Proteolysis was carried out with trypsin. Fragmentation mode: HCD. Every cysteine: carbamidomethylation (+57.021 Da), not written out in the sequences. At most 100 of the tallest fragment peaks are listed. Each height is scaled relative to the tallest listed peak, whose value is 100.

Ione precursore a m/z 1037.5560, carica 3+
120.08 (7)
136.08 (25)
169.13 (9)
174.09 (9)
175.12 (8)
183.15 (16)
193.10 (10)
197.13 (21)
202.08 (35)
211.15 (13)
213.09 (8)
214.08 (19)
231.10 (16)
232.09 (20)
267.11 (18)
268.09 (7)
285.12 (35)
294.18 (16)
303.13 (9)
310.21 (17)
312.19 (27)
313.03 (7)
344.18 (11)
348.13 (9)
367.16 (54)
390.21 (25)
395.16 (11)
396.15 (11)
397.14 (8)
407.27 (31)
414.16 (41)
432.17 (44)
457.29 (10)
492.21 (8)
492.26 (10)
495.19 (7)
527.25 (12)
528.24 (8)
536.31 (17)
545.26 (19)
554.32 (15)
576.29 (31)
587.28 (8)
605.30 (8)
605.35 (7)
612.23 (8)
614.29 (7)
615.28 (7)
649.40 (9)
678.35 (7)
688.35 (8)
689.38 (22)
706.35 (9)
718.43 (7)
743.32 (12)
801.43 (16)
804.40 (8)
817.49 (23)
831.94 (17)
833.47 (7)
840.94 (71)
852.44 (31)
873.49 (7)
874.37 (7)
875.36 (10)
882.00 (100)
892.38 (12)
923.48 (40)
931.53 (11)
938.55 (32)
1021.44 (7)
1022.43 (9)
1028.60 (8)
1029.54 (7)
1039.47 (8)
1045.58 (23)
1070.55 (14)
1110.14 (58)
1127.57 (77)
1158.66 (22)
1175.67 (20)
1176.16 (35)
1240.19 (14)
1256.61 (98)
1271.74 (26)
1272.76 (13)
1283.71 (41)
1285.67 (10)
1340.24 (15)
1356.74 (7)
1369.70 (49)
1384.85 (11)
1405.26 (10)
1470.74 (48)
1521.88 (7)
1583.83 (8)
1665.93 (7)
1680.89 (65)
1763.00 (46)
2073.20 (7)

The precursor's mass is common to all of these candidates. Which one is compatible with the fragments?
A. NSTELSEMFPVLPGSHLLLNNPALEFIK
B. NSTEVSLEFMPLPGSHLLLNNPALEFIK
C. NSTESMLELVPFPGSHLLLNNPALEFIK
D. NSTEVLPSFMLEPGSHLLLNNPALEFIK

A
How many b and y ions match? 25 for A, 19 for B, 20 for C and 18 for D.

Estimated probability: 98%
Assigned peaks: {"120.08": "immonium F", "169.13": "int. PV-CO", "174.09": "a2", "183.15": "int. LP-CO", "197.13": "int. PV", "202.08": "b2", "211.15": "int. LP", "213.09": "int. TE-H2O", "231.10": "int. TE", "285.12": "b3-H2O", "303.13": "b3", "310.21": "int. PVL", "344.18": "int. TEL", "348.13": "int. SEM", "407.27": "y3", "414.16": "b4-H2O", "432.17": "b4", "457.29": "int. FPVL", "492.26": "int. PGSHL", "495.19": "int. SEMF", "527.25": "b5-H2O", "528.24": "b5-NH3", "536.31": "y4", "545.26": "b5", "605.35": "int. PGSHLL", "614.29": "b6-H2O", "649.40": "y5", "743.32": "b7-H2O", "817.49": "y7", "833.47": "y15++", "873.49": "y16-NH3++", "874.37": "b8-H2O", "875.36": "b8-NH3", "882.00": "y16++", "892.38": "b8", "931.53": "y8", "938.55": "y17++", "1021.44": "b9-H2O", "1022.43": "b9-NH3", "1045.58": "y9", "1110.14": "y20++", "1158.66": "y10", "1175.67": "y21++", "1240.19": "y22++", "1271.74": "y11", "1283.71": "y23++", "1340.24": "y24++", "1384.85": "y12", "1521.88": "y13", "1665.93": "y15", "1763.00": "y16"}